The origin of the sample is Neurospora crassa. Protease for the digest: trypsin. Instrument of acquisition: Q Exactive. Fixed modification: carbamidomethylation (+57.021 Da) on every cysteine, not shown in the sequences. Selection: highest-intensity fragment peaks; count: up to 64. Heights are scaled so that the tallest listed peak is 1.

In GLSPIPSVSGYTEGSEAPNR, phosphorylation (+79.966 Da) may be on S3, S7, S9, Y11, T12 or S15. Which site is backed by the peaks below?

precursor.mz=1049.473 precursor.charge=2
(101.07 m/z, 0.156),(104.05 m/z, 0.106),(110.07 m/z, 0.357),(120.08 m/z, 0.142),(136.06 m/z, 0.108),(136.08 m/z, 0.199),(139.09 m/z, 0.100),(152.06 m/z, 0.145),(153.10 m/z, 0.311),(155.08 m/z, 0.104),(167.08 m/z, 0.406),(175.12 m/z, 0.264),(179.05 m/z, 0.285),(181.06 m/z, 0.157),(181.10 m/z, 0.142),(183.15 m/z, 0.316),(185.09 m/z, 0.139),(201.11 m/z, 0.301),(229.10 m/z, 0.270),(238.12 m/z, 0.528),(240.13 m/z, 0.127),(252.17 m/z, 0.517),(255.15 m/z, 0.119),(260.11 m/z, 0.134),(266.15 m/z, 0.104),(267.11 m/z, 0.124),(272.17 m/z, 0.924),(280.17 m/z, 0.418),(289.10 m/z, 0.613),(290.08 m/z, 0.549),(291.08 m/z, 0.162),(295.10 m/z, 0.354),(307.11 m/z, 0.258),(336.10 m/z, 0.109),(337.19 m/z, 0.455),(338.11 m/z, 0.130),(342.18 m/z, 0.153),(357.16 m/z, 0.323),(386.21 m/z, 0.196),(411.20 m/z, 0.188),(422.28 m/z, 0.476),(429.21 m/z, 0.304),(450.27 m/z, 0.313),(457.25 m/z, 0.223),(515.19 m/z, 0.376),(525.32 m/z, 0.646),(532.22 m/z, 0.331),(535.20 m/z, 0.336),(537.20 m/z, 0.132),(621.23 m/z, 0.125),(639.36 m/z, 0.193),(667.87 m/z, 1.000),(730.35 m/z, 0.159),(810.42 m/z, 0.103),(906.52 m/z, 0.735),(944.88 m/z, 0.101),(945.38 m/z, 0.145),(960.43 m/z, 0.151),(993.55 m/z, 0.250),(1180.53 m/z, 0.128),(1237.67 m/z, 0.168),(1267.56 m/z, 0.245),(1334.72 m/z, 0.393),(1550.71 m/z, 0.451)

Looking at b3 at 338.11 and y15 at 1550.71, the match is with S3, not with S7. The observation of b3 at 338.11, y12 at 1267.56 and y15 at 1550.71 is consistent with S3 and inconsistent with S9. ion(s): b3 at 338.11, y12 at 1267.56 and y15 at 1550.71 | fits: S3 | does not fit: Y11. The residue carrying it is S3: GLS[Phospho]PIPSVSGYTEGSEAPNR.

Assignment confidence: 0.95
Identified fragments: 337.19 [b4-H3PO4], 1550.71 [y15], 450.27 [b5-H3PO4], 153.10 [b2-H2O], 175.12 [y1], 1267.56 [y12], 457.25 [y4], 136.08 [immonium Y], 386.21 [y3], 730.35 [y7], 960.43 [y9], 338.11 [b3], 1180.53 [y11], 240.13 [b3-H3PO4]